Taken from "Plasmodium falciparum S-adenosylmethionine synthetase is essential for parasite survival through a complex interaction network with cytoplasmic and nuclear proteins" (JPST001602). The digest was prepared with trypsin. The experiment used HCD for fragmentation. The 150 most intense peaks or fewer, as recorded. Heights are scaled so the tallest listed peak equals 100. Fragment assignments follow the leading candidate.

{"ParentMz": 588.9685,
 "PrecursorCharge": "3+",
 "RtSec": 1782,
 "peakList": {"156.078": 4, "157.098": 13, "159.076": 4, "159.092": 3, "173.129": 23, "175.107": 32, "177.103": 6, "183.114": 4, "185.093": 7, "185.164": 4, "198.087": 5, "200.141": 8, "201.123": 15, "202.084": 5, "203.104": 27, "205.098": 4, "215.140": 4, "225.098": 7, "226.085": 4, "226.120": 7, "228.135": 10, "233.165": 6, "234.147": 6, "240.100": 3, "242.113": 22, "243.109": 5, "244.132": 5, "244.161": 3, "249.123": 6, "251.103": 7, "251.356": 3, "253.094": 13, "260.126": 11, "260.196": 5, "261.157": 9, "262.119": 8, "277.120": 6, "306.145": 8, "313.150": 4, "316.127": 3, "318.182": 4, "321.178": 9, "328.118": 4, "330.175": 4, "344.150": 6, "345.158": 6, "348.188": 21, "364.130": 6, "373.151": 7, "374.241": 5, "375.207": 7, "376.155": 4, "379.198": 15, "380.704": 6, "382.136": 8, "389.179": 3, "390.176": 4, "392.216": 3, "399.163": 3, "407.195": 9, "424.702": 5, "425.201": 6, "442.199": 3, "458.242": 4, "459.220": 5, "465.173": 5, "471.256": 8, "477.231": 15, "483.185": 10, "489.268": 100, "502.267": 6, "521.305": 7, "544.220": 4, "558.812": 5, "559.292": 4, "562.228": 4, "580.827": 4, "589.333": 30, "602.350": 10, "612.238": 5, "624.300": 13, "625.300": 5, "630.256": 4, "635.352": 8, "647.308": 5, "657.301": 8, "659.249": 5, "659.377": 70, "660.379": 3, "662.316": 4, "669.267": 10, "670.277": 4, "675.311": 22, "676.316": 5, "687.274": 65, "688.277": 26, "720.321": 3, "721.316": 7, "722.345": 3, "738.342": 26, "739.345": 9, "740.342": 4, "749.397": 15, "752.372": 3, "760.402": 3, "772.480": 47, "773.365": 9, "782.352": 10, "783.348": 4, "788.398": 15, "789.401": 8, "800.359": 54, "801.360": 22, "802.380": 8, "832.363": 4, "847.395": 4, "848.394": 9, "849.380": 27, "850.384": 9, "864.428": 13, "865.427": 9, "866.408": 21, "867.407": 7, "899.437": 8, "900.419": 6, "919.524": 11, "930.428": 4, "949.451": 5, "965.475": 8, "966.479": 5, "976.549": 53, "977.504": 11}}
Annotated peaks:
260.196	y2 +IK
374.241	y3 +N
521.305	y4 +F
261.157	y4²⁺
635.352	y5 +N
318.182	y5²⁺
749.397	y6 +N
375.207	y6²⁺
864.428	y7 +D
977.504	y8 +L
201.123	b2 +IS
675.311	b6
788.398	b7 +L
847.395	y7-NH3
183.114	b2-H2O
657.301	b6-H2O
173.129	a2
760.402	a7
676.316	b6+i
789.401	b7+i
865.427	y7+i
Top candidate: ISSHSYLLDNNFNIK (high)
Modifications: none
Formula: C79H121N21O25
Theoretical neutral mass: 1763.8842 Da
Intensity explained: 14%
Bonds covered: 9 of 14
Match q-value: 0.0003
Measured neutral mass: 1763.884 Da
Stretches of unproven order: I1-S2, S3-Y6, I14-K15
Probably co-isolated: HDETFGLVQNFESNK [z=3] - b2 253.094, y3 348.188, b3 382.136, y4 477.231, b4 483.185, y5 624.300, b5 630.256, b6 687.274, y6 738.342, b7 800.359, y8 965.475